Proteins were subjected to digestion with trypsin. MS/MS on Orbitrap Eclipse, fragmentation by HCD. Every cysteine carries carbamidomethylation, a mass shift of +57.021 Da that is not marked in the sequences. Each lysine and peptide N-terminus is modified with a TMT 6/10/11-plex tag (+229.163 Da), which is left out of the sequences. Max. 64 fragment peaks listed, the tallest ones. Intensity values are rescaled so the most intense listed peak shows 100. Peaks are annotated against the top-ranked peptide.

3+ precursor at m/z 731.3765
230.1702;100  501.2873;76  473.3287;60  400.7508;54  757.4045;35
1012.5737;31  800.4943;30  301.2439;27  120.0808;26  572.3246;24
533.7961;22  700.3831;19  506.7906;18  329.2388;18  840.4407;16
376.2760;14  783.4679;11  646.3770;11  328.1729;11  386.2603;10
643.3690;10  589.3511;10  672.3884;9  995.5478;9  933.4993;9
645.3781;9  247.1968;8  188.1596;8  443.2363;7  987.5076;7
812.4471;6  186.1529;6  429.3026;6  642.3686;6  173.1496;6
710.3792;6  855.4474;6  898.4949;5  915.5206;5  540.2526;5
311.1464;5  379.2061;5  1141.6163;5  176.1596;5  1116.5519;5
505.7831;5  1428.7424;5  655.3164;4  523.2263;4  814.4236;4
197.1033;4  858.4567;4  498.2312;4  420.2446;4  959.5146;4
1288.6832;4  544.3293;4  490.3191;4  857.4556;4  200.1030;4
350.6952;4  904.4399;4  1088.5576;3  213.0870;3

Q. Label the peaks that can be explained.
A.
230.1702 whole tag
501.2873 b_3
473.3287 y_2
400.7508 y_6++
757.4045 b_6
1012.5737 y_8
800.4943 y_6
301.2439 a_1
120.0808 F immonium
572.3246 b_4
700.3831 b_5
506.7906 y_8++
329.2388 b_1
840.4407 b_7-CH4SO
376.2760 y_1
783.4679 y_6-NH3
328.1729 internal GGGR
386.2603 b_2
672.3884 a_5
995.5478 y_8-NH3
987.5076 b_8-CH4SO
898.4949 y_7-NH3
915.5206 y_7
540.2526 internal PDGGGR
1141.6163 y_9
1116.5519 b_9-CH4SO
1428.7424 y_12-CH4SO
1288.6832 y_10
544.3293 a_4
200.1030 internal AQ
904.4399 b_7
213.0870 internal PD

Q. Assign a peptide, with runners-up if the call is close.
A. VGDAQGM(+15.99)FEPDGGGRPK
Confidence: 0.99
Could also be: none close

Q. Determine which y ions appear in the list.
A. y1, y2, y6, y7, y8, y9 and y10.

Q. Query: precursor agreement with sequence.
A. The m/z should be 731.3772 in theory, so the error is -0.9 ppm.

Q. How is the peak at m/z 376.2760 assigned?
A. The peak at m/z 376.2760 comes from y_1, that is, the last residue (K), charge 1+.